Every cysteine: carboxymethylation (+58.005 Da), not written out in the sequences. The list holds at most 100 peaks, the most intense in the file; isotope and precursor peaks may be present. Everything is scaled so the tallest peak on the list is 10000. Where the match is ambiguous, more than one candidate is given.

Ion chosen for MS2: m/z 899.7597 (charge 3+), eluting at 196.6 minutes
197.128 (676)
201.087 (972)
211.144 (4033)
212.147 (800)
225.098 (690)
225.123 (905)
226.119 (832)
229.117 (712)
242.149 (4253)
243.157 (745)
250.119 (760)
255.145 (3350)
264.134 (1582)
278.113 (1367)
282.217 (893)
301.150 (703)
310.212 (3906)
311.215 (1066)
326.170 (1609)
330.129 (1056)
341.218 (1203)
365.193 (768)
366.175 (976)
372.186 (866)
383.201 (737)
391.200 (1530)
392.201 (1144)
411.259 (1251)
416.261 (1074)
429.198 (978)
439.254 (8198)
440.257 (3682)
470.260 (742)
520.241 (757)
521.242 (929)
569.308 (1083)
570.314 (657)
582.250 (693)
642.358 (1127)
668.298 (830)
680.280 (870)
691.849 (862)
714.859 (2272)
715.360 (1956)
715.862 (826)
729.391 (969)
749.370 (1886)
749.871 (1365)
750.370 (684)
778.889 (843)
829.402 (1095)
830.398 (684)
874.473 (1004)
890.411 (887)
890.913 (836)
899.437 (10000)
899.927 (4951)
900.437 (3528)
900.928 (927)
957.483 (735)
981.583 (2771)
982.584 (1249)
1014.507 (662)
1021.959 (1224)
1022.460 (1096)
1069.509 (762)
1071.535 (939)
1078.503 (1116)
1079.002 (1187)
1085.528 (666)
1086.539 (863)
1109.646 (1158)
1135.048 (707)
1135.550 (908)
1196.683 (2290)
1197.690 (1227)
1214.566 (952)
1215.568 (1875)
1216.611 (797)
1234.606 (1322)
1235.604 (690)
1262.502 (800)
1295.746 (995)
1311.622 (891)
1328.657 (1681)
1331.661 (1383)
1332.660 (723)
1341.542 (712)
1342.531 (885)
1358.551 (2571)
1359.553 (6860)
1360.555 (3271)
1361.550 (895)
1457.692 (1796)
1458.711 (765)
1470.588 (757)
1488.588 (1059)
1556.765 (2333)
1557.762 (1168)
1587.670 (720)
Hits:
1. AEEVILAEDETDGEQRHPFDGALR (strong, 90%)
Molecular formula: C114H177N33O43 | Theoretical neutral mass: 2696.2678 Da | Backbone bonds with an ion: 8 of 23 | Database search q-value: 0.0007 | Residues whose order the peaks leave open: A1-E2, A7-T11, G13-D20, G21-R24
Marked peaks:
- b2, 201.087
- b3, 330.129
- y4, 416.261
- b4, 429.198
- y12^2, 691.849
- y13^2, 749.370
- y13^2 M+1, 749.871
- y13^2 M+2, 750.370
- y18^2, 1021.959
- y18^2 M+1, 1022.460
- y19^2, 1078.503
- y19^2 M+1, 1079.002
- y20^2, 1135.048
- y20^2 M+1, 1135.550

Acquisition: Species listed for the study: Callithrix jacchus and Mus musculus. Conditions of this sample: health: normal; time: adult; extract: postsynaptic density fraction. Proteins were digested with trypsin. Precursors were fragmented using HCD; instrument: Q Exactive HF-X.